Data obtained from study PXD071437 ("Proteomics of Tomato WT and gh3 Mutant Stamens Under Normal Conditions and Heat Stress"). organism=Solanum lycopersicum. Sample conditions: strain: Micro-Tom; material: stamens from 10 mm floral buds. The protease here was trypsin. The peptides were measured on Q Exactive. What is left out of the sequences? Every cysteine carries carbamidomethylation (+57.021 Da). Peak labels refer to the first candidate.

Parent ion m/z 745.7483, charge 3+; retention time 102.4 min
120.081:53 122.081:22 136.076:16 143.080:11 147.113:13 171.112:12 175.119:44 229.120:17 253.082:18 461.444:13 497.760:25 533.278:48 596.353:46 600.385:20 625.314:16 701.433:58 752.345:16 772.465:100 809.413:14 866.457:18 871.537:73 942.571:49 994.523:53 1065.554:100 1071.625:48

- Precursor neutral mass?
  (m/z − 1.00728) × 3 = 2234.223 Da.

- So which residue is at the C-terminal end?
  That is arginine (R).

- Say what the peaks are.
  175.119 [y1+ +R] | 600.385 [y5+] | 701.433 [y6+ +T] | 772.465 [y7+ +A] | 871.537 [y8+ +V] | 942.571 [y9+ +A] | 1071.625 [y10+ +E] | 625.314 [b6+] | 866.457 [b9+ +LGA] | 994.523 [b11+ +AG] | 497.760 [b11++] | 1065.554 [b12+ +A] | 533.278 [b12++] | 143.080 [AA internal] | 171.112 [LG internal] | 229.120 [VE internal]

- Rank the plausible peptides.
  * SMVGHLLGAAGAVEAVATIQAIR, 0.99

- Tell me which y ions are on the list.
  y1, y5, y6, y7, y8, y9 and y10.

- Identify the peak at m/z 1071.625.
  The m/z 1071.625 peak is y10+, meaning the last 10 residues (EAVATIQAIR), charge 1+.